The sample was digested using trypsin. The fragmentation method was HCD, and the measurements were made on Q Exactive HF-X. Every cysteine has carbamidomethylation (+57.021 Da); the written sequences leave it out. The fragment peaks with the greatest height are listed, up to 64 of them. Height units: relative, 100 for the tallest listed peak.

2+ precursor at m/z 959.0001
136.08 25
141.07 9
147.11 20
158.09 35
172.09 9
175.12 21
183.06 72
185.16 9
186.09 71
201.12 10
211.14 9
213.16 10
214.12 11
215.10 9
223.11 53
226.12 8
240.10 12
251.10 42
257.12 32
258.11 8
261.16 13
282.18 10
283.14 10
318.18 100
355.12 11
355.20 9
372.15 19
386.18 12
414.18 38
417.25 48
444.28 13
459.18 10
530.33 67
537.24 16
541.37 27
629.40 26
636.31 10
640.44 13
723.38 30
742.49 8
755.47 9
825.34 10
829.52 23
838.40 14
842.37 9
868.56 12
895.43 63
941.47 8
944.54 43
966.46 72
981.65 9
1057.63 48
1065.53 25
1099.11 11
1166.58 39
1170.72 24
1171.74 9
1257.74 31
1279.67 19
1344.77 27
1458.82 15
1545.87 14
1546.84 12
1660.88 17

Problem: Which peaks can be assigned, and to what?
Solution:
147.11 y1 +K
261.16 y2 +N
318.18 y3 +G
417.25 y4 +V
530.33 y5 +L
629.40 y6 +V
742.49 y7 +L
829.52 y8 +S
944.54 y9 +D
1057.63 y10 +L
1170.72 y11 +L
1257.74 y12 +S
1344.77 y13 +S
1458.82 y14 +N
1545.87 y15 +S
1660.88 y16 +D
186.09 b2 +NA
257.12 b3 +A
372.15 b4 +D
459.18 b5 +S
240.10 b3-NH3
355.12 b4-NH3
842.37 b9-H2O
158.09 a2
185.16 internal LV-CO
201.12 internal SL
213.16 internal LV
258.11 internal AAD

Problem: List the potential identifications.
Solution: NAADSNSSLLDSLVLVGNK
Confidence: near certain
Alternative assignments: none found